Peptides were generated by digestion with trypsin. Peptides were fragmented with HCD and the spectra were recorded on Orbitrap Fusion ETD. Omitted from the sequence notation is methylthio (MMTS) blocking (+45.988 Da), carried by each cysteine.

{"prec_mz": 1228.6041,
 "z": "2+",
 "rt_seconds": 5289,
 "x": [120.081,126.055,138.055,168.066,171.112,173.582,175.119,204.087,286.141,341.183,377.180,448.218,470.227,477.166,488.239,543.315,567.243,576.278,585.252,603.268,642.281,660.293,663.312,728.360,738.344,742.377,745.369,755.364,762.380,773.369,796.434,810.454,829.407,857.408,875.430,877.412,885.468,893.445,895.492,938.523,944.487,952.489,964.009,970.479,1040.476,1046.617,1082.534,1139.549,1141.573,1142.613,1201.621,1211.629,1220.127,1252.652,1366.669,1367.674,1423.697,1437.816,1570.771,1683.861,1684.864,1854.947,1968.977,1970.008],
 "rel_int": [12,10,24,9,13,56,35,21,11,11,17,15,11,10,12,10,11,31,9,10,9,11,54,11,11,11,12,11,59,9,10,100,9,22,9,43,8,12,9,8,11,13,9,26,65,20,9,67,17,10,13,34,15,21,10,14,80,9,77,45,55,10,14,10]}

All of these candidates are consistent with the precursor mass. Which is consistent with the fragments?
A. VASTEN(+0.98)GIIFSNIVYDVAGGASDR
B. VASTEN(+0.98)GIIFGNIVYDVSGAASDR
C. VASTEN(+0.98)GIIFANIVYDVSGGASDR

Answer B: VASTEN(+0.98)GIIFGNIVYDVSGAASDR.

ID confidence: very strong
Ion assignments: 1423.697 [y14]; 1570.771 [y15]; 1139.549 [y11]; 1040.476 [y10]; 762.380 [y8]; 1684.864 [y16 M+1]; 663.312 [y7]; 1683.861 [y16]; 877.412 [y9]; 175.119 [y1]; 576.278 [y6]; 377.180 [y3]; 448.218 [y4]; 1367.674 [y13 M+1]; 1968.977 [y19]; 171.112 [b2]; 488.239 [b5]; 120.081 [imm(F)]; 755.364 [b8-H2O]; 341.183 [b4-H2O]; 286.141 [int(N(+0.98)GI)]; 660.293 [b7]; 470.227 [b5-H2O]; 1366.669 [y13]; 603.268 [b6]; 585.252 [b6-H2O]; 642.281 [b7-H2O]; 773.369 [b8]